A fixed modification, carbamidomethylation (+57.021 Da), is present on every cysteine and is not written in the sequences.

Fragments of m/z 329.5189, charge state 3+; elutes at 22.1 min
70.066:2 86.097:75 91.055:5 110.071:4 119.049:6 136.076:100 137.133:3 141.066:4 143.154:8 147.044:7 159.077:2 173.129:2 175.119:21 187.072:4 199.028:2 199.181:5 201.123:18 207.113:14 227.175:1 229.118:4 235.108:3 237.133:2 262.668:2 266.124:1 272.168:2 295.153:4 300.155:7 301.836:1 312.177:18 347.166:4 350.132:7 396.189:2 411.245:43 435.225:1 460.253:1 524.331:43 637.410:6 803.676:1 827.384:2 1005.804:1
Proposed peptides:
* YADIIVHR, probability 99%
Modifications: none
Elemental formula: C45H71N13O12
Mass error: +0.4 ppm
Explained intensity: 87%
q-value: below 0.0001
From protein: RNB domain-containing protein (SMACR_07544, A0A8S8ZWR5)
Annotated peaks:
70.066 2 unknown
86.097 75 L/I immonium
91.055 5 unknown
110.071 4 H immonium
119.049 6 unknown
136.076 100 Y immonium
137.133 3 unknown
141.066 4 unknown
143.154 8 unknown
147.044 7 unknown
159.077 2 internal AD-CO
173.129 2 unknown
175.119 21 y1
187.072 4 internal AD
199.028 2 unknown
199.181 5 internal II-CO
201.123 18 internal DI-CO
207.113 14 a2
227.175 1 internal II
229.118 4 internal DI
235.108 3 b2
237.133 2 internal VH
262.668 2 y4²⁺
266.124 1 unknown
272.168 2 unknown
295.153 4 y2-NH3
300.155 7 internal ADI
301.836 1 unknown
312.177 18 y2
347.166 4 unknown
350.132 7 b3
396.189 2 unknown
411.245 43 y3
435.225 1 unknown
460.253 1 unknown
524.331 43 y4
637.410 6 y5
803.676 1 unknown
827.384 2 unknown
1005.804 1 unknown

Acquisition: Taxonomy: Sordaria macrospora. Digestion of the proteins employed trypsin.